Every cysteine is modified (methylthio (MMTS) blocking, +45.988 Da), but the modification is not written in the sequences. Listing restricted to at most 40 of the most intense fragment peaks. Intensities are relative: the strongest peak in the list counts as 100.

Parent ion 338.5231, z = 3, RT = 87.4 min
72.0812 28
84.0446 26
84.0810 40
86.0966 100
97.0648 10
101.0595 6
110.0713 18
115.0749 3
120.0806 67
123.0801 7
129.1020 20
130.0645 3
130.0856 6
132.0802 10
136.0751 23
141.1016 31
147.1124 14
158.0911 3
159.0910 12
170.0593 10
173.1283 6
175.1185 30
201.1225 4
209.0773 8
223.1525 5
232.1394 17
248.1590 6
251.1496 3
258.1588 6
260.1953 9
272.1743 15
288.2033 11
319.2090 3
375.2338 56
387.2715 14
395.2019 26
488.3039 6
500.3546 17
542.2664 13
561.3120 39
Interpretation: KFPVFYGR [confident, 98%]
Calculated mass: 1012.5494 Da | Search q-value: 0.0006 | Source protein: Medium-chain fatty acid ethyl ester synthase/esterase 2 (EHT1, P38295) | Protein positions: 85-92
Peak identities:
m/z 72.08: imm V
m/z 84.08: imm K-NH3
m/z 120.08: imm F
m/z 136.08: imm Y
m/z 158.09: y1-NH3
m/z 175.12: y1
m/z 232.14: y2
m/z 258.16: b2-H2O
m/z 395.20: y3
m/z 542.27: y4

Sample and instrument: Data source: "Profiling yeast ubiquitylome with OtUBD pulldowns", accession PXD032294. Derived from Saccharomyces cerevisiae. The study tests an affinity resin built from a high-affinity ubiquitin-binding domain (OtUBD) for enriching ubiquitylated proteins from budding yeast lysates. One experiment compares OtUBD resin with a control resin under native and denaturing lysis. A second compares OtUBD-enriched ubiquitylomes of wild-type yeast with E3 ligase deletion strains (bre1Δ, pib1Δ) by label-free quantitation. Conditions of this sample: material: whole cell lysate, affinity pulldown eluate; medium: YPD; time: mid-exponential phase. Enzyme used for proteolysis: trypsin. MS/MS acquired on Q Exactive.